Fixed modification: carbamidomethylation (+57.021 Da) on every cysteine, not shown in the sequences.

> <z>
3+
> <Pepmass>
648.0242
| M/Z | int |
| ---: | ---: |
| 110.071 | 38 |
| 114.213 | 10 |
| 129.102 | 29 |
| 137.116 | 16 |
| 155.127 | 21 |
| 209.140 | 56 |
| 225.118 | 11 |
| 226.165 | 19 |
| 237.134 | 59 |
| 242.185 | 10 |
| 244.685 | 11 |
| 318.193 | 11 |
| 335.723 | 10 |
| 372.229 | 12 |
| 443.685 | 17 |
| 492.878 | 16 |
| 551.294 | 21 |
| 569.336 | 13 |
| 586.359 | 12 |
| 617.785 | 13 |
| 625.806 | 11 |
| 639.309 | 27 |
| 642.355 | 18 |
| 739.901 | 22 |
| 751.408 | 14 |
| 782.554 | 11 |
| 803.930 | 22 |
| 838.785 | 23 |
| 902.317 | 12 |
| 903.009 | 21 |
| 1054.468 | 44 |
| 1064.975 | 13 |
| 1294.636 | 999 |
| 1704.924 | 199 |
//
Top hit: HVVQSISTQQEK(+8.01)ETIAK(+8.01) [almost certain, 99%]
Modifications: a heavy SILAC label on K12 and a heavy SILAC label on K17 | Theoretical neutral mass: 1941.0502 Da | Explained intensity: 19% | Backbone bonds with an ion: 9 of 16 | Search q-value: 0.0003 | Protein: ATP synthase peripheral stalk subunit b, mitochondrial (ATP5PB, P24539) | Protein positions: 222-238 | Observed mass: 1941.051 Da
Fragment matches: y1 155.127, y2 226.165, y5 569.336, y13(2+) 739.901, y14(2+) 803.930, y16(2+) 903.009, b2 237.134, b5 551.294, b7 751.408, y1-H2O 137.116, b3-H2O 318.193, a2 209.140, prec-NH3(3+) 642.355, imm(H) 110.071

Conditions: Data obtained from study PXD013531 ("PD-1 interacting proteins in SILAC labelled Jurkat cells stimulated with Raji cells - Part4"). The sample under study is from Homo sapiens. Protease: trypsin. Mass spectrometer used: Orbitrap Fusion Lumos. Processing: isotope clusters collapsed and converted to charge 1; other peaks left as measured.